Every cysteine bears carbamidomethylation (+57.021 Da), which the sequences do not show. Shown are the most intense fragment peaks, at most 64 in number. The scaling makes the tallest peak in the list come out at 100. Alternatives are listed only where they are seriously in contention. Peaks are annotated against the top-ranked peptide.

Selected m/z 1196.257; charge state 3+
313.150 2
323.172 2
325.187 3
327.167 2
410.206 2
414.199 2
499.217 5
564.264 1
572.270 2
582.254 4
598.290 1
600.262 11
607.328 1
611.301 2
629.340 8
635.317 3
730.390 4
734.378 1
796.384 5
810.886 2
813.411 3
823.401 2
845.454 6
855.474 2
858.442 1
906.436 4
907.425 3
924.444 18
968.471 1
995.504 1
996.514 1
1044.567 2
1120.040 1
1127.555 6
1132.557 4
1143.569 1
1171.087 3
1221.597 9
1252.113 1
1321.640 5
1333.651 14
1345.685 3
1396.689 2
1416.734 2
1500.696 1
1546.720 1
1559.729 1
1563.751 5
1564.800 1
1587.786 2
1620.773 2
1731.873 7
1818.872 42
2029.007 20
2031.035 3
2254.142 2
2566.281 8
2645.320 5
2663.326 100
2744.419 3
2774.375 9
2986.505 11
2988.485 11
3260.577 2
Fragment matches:
2663.326: y27
1818.872: y18
2029.007: y20
924.444: b10
1333.651: b14
600.262: b7
2774.375: y28-NH3
1221.597: y11
2566.281: y26
629.340: y6
1127.555: y23++
796.384: b9
2645.320: y27-H2O
1563.751: y15
499.217: int PGASGE
582.254: b7-H2O
730.390: y7
906.436: b10-H2O
907.425: b10-NH3
1171.087: y24++
325.187: int PVQ
410.206: int PPQS
327.167: b4
810.886: y16++
323.172: int QPP
3260.577: y33
611.301: y11++
1620.773: y16
414.199: b5
572.270: a7
2254.142: y23
313.150: int PQS
858.442: y8
996.514: y9 M+1
1546.720: y15-NH3
995.504: y9
Call: TPGASGEPVQPPQSPGAPLPTGPASSPEHQTPAQGTR [0.90]
Elemental formula: C153H240N46O54
Matched intensity: 79%
Cleavages seen: 17 of 36
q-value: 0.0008
From protein: PPM-type phosphatase domain-containing protein (SRIMR7_26725, A0ABY3Z600)
Location: 254-290
Species: Streptomyces rimosus
Observed mass: 3585.749 Da
Order not fixed by the main ion series: T1-A4, G6-E7, P8-V9, P12-Q13, P15-A17, P18-L19, P20-T21, P23-S26, P27-E28, P32-R37

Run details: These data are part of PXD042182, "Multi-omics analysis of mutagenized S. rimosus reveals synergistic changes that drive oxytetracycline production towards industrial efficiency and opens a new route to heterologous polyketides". The biological material was derived from Streptomyces rimosus subsp. rimosus. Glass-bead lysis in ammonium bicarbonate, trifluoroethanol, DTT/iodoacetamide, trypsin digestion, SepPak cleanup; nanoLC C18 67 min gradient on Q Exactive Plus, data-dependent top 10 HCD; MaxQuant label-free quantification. Conditions of this sample: material: cells. Enzymatic digestion was performed using trypsin. Note that fragments of known charge are reported as if singly charged.